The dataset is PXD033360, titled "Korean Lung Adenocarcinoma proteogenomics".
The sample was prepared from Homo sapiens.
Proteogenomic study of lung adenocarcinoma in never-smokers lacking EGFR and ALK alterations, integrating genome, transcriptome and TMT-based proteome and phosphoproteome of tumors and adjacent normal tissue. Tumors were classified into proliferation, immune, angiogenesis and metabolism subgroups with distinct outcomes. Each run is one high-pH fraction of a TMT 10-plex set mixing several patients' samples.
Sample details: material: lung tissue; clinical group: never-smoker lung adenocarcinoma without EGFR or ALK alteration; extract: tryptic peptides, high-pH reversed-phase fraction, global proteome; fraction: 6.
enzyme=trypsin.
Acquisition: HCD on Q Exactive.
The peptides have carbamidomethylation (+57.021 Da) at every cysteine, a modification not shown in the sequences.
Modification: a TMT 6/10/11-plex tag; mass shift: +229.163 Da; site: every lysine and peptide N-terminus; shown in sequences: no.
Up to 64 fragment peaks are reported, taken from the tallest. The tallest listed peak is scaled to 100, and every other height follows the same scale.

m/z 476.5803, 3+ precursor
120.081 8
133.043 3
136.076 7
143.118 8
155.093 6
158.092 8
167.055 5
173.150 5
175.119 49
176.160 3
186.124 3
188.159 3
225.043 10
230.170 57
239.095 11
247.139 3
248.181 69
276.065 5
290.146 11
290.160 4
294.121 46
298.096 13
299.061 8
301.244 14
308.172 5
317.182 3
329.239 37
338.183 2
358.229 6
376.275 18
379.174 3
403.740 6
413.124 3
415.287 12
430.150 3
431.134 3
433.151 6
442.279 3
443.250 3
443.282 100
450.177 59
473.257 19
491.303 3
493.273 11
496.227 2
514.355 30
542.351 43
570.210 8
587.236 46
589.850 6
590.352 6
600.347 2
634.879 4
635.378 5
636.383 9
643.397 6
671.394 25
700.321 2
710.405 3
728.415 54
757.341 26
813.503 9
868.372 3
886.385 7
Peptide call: VNVEGIHCDR
How sure: 99%
Molecular formula: C56[13C]4H99N18[15N]O19S; Precursor error: +0.1 ppm; Bond coverage: 9 of 9; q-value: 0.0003; From protein: Laminin subunit alpha-2 (LAMA2, P24043); Precursor neutral mass: 1426.719 Da; Residues the ladder does not order: none
Annotation: {"immonium C(cam)": 133.043, "y1-NH3": 158.092, "y1": 175.119, "cleaved tag": 230.170, "CD internal": 276.065, "y2": 290.146, "y4(2+)": 294.121, "HC internal": 298.096, "a1": 301.244, "GIH internal": 308.172, "b1": 329.239, "y6(2+)": 379.174, "HCD internal": 413.124, "a2": 415.287, "y3-NH3": 433.151, "b2": 443.282, "y3": 450.177, "a3": 514.355, "b3": 542.351, "y4-NH3": 570.210, "y4": 587.236, "a4": 643.397, "b4": 671.394, "y5": 700.321, "b5-H2O": 710.405, "b5": 728.415, "y6": 757.341, "y7-H2O": 868.372, "y7": 886.385}